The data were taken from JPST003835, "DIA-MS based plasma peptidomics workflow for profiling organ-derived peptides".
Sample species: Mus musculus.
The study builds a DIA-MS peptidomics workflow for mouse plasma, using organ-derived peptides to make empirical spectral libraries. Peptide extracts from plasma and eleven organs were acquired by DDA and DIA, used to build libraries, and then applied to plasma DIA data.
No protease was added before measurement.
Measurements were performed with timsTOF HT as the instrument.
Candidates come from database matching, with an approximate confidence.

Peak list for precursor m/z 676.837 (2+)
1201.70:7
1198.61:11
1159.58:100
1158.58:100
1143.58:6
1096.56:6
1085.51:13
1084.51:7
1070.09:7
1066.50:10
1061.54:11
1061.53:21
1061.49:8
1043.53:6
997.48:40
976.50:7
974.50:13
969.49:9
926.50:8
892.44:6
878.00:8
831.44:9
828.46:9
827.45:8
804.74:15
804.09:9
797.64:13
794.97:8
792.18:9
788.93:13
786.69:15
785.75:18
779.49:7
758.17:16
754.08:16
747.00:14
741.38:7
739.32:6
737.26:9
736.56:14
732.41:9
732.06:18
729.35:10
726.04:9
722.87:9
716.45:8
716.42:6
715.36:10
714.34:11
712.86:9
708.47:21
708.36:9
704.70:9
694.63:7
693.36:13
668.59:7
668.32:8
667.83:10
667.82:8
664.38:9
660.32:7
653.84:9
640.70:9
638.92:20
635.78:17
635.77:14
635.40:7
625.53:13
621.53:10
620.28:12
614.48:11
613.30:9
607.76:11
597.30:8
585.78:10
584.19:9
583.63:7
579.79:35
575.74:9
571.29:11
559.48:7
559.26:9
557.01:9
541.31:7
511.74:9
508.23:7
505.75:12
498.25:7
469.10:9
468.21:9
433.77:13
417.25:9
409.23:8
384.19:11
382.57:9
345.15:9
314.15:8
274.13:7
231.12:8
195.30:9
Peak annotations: 1159.58: y10 M+1; 1158.58: y10; 579.79: y10 2+; 1061.53: y9; 974.50: y8; 384.19: y3; 714.34: y6; 571.29: y10-NH3 2+; 1066.50: b10-H2O; 667.83: prec-H2O 2+; 969.49: b9; 613.30: y5; 668.32: prec-NH3 2+; 274.13: b3-H2O; 508.23: b5-H2O; 1084.51: b10; 1043.53: y9-H2O
Leading candidate: GHPSFLTTQDIH
Assignment confidence: confident, 99%
Also possible: none close
PTMs: none | Elemental formula: C60H89N17O19 | Matched intensity: 30% | Protein's organism: Mus musculus | Neutral mass: 1351.659 Da